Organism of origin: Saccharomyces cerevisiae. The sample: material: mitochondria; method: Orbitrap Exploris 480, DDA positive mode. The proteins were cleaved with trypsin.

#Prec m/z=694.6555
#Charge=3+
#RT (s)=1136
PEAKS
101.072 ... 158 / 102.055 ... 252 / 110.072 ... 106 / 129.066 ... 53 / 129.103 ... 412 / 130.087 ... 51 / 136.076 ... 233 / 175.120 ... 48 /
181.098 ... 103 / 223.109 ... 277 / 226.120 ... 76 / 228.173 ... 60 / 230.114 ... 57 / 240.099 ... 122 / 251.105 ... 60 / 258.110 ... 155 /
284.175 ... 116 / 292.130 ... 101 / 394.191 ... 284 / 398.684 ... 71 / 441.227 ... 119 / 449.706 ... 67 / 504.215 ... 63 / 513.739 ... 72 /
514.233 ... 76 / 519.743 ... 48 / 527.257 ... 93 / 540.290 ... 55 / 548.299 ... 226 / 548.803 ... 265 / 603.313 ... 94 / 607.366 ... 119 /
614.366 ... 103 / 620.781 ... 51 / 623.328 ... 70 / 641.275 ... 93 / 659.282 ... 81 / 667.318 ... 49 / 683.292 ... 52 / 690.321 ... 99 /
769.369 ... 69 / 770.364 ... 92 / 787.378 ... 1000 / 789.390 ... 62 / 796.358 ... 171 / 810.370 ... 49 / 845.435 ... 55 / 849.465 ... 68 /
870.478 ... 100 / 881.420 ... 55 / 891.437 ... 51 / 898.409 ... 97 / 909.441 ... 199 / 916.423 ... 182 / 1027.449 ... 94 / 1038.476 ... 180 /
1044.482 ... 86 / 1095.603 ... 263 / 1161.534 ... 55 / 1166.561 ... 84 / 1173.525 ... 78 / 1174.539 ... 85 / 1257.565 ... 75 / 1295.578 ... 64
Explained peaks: 284.175: y2 +HK, 527.257: y4 +NE, 690.321: y5 +Y, 787.378: y6 +P, 394.191: y6²⁺, 916.423: y7 +E, 1044.482: y8 +Q, 1173.525: y9 +E, 228.173: b2 +VK, 667.318: b5 +EYM[Oxidation], 796.358: b6 +E, 398.684: b6²⁺, 909.441: b7 +I, 1038.476: b8 +E, 519.743: b8²⁺, 1166.561: b9 +Q, 1295.578: b10 +E, 129.103: y1-H2O, 130.087: y1-NH3, 769.369: y6-H2O, 770.364: y6-NH3, 898.409: y7-H2O, 449.706: y7-H2O²⁺, 1027.449: y8-NH3, 513.739: y8-H2O²⁺, 514.233: y8-NH3²⁺, 603.313: b5-CH4SO, 891.437: b7-H2O, 230.114: internal-EQ-CO, 240.099: internal-EQ-H2O, 258.110: internal-EQ, 504.215: internal-EPYN, 641.275: internal-PYNEH, 101.072: Imm-Q, 102.055: Imm-E, 110.072: Imm-H, 136.076: Imm-Y, 1174.539: y9 13C
Proposed peptide: VKEYM[Oxidation]EIEQEPYNEHK (99%)
Chemical formula: C91H136N22O32S
Calculated mass: 2080.9412 Da
Precursor error: +1.7 ppm
Intensity explained: 67%
Bond coverage: 10 of 15
Protein: ATP-dependent bile acid permease (YBT1, P32386)
Protein's organism: Saccharomyces cerevisiae
Observed mass: 2080.945 Da